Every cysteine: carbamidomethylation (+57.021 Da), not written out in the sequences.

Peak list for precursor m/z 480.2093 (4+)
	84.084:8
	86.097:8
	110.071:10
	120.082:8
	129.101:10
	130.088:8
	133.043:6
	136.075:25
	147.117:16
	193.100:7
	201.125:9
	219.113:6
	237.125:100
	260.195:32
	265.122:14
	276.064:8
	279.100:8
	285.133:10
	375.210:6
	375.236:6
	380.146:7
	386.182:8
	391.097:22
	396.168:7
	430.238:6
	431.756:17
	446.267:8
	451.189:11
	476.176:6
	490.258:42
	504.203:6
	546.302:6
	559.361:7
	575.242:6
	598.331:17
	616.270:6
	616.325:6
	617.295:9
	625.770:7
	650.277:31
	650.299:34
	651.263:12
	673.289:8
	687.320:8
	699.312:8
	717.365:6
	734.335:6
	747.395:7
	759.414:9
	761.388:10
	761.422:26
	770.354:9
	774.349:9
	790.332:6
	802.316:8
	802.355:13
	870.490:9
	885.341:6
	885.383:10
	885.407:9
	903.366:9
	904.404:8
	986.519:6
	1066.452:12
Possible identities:
- TYDATTHFETTCDDIK	99%
Chemical formula: C81H120N20O32S; Calculated mass: 1916.8098 Da; Mass error: -0.9 ppm; Intensity explained: 51%; Species: Homo sapiens; Neutral mass: 1916.808 Da; Residues whose order the peaks leave open: T1-Y2, T5-H7, F8-E9, I15-K16
Labelled peaks: y2 = 260.20; y4 = 490.26; y5 = 650.28; y12²⁺ = 734.34; b2 = 265.12; b3 = 380.15; b4 = 451.19; b7 = 790.33; b9 = 1066.45; y1-H2O = 129.10; y1-NH3 = 130.09; b10-H2O²⁺ = 575.24; b11-H2O²⁺ = 625.77; a2 = 237.13; internal-CD = 276.06; internal-YD = 279.10; internal-HF = 285.13; internal-THF = 386.18; internal-CDD = 391.10; L/I immonium = 86.10; H immonium = 110.07; F immonium = 120.08; C(cam) immonium = 133.04; Y immonium = 136.08

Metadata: The sample originates from Homo sapiens. Experimental condition: material: induced pluripotent stem cells; strain: 32R1-P32. Enzyme used for proteolysis: trypsin. Source instrument: TripleTOF 5600.